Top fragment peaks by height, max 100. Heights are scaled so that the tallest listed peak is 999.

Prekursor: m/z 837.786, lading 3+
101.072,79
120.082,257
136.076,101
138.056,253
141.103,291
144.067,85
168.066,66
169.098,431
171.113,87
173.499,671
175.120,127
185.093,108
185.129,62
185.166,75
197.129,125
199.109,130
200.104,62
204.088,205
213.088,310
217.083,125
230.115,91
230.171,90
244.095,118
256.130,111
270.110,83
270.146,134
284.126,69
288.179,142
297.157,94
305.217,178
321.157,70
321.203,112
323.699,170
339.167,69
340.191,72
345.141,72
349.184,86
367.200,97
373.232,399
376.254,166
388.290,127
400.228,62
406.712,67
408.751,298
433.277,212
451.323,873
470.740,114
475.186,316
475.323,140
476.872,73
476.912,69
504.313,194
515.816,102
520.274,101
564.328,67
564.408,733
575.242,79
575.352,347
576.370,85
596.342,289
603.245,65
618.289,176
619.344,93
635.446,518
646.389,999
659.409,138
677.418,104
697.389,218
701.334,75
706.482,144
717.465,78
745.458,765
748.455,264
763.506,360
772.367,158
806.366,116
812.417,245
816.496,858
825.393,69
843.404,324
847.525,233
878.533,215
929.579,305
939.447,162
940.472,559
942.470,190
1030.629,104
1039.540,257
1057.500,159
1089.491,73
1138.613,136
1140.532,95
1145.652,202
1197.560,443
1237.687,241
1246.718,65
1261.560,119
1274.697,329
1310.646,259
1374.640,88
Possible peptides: {"[TMTpro]-QAAAVALTDEPDFDGAALK[TMTpro]": "fairly confident"}
PTMs: a TMTpro tag on the N-terminus and a TMTpro tag on K19
Matched intensity: 42%
Cleavages seen: 16 of 18
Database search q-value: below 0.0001
Protein match: Something about silencing protein 10 (Utp3, Q9JI13)
Residues: 349-367
Protein's organism: Mus musculus
Precursor neutral mass: 2510.336 Da
Residues the ladder does not order: P11-F13
Annotation: imm. Q = 101.072 | imm. F = 120.082 | int(GAA) = 200.104 | int(DGA) = 244.095 | intact tag = 305.217 | b1 = 433.277 | y1 = 451.323 | int(PDFD) = 475.186 | b2 = 504.313 | y2 = 564.408 | b3 = 575.352 | int(PDFDGA) = 603.245 | y9²⁺ = 619.344 | y3 = 635.446 | b4 = 646.389 | y4 = 706.482 | a5 = 717.465 | b5 = 745.458 | y5 = 763.506 | b6 = 816.496 | y6 = 878.533 | b7 = 929.579 | b8 = 1030.629 | b9 = 1145.652 | y9 = 1237.687 | b10 = 1274.697
Probable co-eluting peptide: [TMTpro]-AGYTDQVVIGM[Oxidation]DVAASEFYR (3+, m/z 838.08): y1 = 175.120 | b3 = 596.342 | b4 = 697.389 | y5 = 701.334 | y6 = 772.367 | b5 = 812.417 | y7 = 843.404 | b6 = 940.472 | y8 = 942.470 | b7 = 1039.540 | y9 = 1057.500 | b8 = 1138.613 | y11 = 1261.560 | y12 = 1374.640

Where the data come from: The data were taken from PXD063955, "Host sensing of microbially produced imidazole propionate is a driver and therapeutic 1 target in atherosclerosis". This sample is of Mus musculus origin. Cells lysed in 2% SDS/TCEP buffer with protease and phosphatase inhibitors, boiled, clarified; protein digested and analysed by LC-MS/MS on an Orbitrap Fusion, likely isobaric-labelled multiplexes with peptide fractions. Proteins were cut into peptides with trypsin. Fragmentation by HCD; spectra measured on Orbitrap Fusion.